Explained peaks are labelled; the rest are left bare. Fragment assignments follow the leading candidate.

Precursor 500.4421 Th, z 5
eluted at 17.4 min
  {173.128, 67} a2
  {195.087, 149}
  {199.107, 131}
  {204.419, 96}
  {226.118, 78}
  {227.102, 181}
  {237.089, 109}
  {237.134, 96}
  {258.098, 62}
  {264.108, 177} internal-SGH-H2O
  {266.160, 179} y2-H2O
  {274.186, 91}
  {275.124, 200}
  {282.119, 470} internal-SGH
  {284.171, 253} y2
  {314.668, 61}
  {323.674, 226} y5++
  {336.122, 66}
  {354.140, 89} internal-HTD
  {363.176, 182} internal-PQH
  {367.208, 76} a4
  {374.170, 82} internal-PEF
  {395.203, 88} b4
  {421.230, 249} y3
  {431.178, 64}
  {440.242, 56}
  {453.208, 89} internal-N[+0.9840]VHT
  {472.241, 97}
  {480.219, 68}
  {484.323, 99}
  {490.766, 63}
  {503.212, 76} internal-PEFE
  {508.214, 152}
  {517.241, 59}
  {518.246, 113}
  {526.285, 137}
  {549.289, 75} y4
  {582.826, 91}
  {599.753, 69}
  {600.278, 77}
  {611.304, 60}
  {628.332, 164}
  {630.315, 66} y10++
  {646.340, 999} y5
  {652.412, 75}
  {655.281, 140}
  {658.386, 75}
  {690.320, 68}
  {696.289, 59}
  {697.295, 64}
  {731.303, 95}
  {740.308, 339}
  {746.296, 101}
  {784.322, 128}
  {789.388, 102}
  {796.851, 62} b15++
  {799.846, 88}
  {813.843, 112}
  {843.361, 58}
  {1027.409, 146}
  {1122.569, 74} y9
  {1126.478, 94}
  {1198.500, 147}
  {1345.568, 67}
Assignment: LSGHPEFEAGN[+0.9840]VHTDFIPQHHK, 80%

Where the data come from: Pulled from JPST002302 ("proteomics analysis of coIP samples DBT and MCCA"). The sample derives from Mus musculus. Conditions of this sample: genotype: wild type; treatment: anti-MCCA antibody pull-down. Digestion of the proteins employed trypsin. Acquisition: HCD on Q Exactive.